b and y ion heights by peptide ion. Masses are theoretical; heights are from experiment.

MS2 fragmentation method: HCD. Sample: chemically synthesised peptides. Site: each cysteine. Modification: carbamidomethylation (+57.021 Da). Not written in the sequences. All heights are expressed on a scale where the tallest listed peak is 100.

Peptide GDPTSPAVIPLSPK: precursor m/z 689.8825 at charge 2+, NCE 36
147.1128	4	y1
173.0557	3	b2
244.1656	29	y2
270.1085	4	b3
331.1976	20	y3
371.1561	4	b4
444.2816	2	y4
458.1881	11	b5
461.2920	9	y9 2+
504.8080	2	y10 2+
541.3344	100	y5
603.8583	2	y12 2+
626.2780	1	b7
654.4185	19	y6
725.3464	1	b8
753.4869	12	y7
824.5240	10	y8
921.5768	51	y9
1008.6088	15	y10
1109.6565	5	y11
1206.7092	1	y12

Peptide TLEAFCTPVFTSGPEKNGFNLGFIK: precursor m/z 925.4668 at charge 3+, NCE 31
147.1128	7	y1
215.1390	100	b2
260.1969	11	y2
289.1891	2	y5 2+
344.1816	49	b3
407.2653	7	y3
415.2187	26	b4
464.2867	17	y4
562.2871	5	b5
577.3708	7	y5
682.3721	3	y12 2+
691.4138	6	y6
710.8828	4	y13 2+
754.3988	3	y14 2+
804.9227	8	y15 2+
823.3655	2	b7
838.4822	2	y7
878.4568	17	y16 2+
895.5036	6	y8
927.9911	3	y17 2+
976.5175	72	y18 2+
1009.5466	9	y9
1027.0413	30	y19 2+
1107.0566	25	y20 2+
1137.6415	5	y10
1180.5908	19	y21 2+
1216.1094	14	y22 2+
1280.6306	12	y23 2+
1363.7368	8	y12
1420.7583	11	y13
1507.7904	9	y14
1608.8380	9	y15
1755.9065	5	y16
1952.0276	4	y18

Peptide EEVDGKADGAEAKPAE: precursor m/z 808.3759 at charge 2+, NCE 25
219.0975	3	y2
259.0925	14	b2
316.1503	100	y3
358.1609	4	b3
444.2453	10	y4
473.1878	6	b4
515.2824	11	y5
530.2093	2	b5
543.7749	2	y11 2+
572.2856	22	y12 2+
629.7991	22	y13 2+
644.3250	3	y6
650.8044	3	b13 2+
658.3043	4	b6
679.3333	25	y14 2+
699.3308	6	b14 2+
715.3621	2	y7
729.3414	8	b7
734.8494	12	b15 2+
743.8546	7	y15 2+
772.3835	13	y8
844.3683	12	b8
887.4105	9	y9
901.3898	1	b9
958.4476	14	y10
972.4269	3	b10
1086.5426	3	y11
1101.4695	9	b11
1143.5641	10	y12
1172.5066	10	b12
1258.5909	7	y13
1300.6016	37	b13
1357.6594	1	y14

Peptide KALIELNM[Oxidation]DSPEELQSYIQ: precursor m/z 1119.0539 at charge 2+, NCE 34
147.0764	100	y1
200.1394	8	b2
260.1605	61	y2
313.2234	19	b3
423.2238	6	y3
426.3075	52	b4
510.2558	2	y4
522.7733	3	b9 2+
555.3501	36	b5
566.2894	10	b10 2+
614.8157	3	b11 2+
638.3144	5	y5
668.4341	39	b6
679.3370	19	b12 2+
743.8583	32	b13 2+
782.4771	15	b7
800.4004	9	b14 2+
864.4296	2	b15 2+
907.9457	6	b16 2+
929.5125	10	b8
1044.5394	22	b9
1106.5364	2	y9
1131.5714	73	b10
1357.6667	10	b12
1486.7094	9	b13

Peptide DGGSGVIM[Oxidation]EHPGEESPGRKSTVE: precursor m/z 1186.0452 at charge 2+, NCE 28
473.1991	17	b6
563.3035	4	y5
586.2831	7	b7
862.3611	17	b9
873.4789	23	y8
893.4072	16	y16 2+
949.9493	10	y17 2+
960.5109	24	y9
968.9445	12	b19 2+
999.4200	61	b10
1027.9943	6	y19 2+
1062.9844	5	b21 2+
1089.5535	16	y10
1100.0210	12	y21 2+
1112.5186	31	b22 2+
1128.5317	100	y22 2+
1372.6703	43	y13
1411.5795	5	b14

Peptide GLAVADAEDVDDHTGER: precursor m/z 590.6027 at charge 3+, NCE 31
171.1128	64	b2
175.1190	10	y1
242.1499	62	b3
300.1484	3	y5 2+
341.2183	9	b4
361.1830	8	y3
412.2554	3	b5
415.1754	3	y7 2+
462.2307	12	y4
464.7096	9	y8 2+
522.2231	11	y9 2+
586.7444	14	y10 2+
599.2896	15	y5
622.2629	33	y11 2+
679.7764	39	y12 2+
714.3165	12	y6
715.2949	100	y13 2+
764.8292	30	y14 2+
800.3477	32	y15 2+
829.3435	25	y7
928.4119	14	y8
1043.4388	18	y9
1172.4814	8	y10
1243.5186	5	y11
1358.5455	6	y12

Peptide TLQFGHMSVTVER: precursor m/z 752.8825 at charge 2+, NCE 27
175.1190	28	y1
215.1390	28	b2
304.1616	10	y2
343.1976	48	b3
403.2299	5	y3
479.7424	17	y8 2+
490.2660	4	b4
504.2776	24	y4
508.2531	10	y9 2+
547.2875	4	b5
581.7873	43	y10 2+
603.3461	11	y5
645.8166	100	y11 2+
684.3464	30	b6
690.3781	58	y6
702.3586	28	y12 2+
815.3868	23	b7
821.4186	63	y7
958.4775	52	y8
1015.4990	96	y9
1162.5674	96	y10
1290.6260	26	y11
1330.6460	11	b12

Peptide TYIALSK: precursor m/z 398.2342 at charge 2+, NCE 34
147.1128	30	y1
234.1448	88	y2
265.1183	35	b2
347.2289	45	y3
378.2024	4	b3
418.2660	72	y4
531.3501	100	y5
694.4134	17	y6

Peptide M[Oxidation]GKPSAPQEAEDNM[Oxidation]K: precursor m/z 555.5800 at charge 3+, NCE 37
147.1128	5	y1
167.0832	4	b3 2+
205.0641	4	b2
215.6096	1	b4 2+
294.1482	11	y2
294.6441	1	b6 2+
333.1591	11	b3
343.1705	14	b7 2+
407.1998	7	b8 2+
408.1911	17	y3
430.2119	5	b4
471.7211	4	b9 2+
490.7031	1	y8 2+
507.2397	7	b10 2+
517.2439	4	b5
523.2181	21	y4
539.2295	8	y9 2+
588.2810	100	b6
652.2607	18	y5
685.3338	3	b7
723.2978	30	y6
813.3923	9	b8
852.3404	24	y7
942.4349	1	b9
980.3989	4	y8
1077.4517	1	y9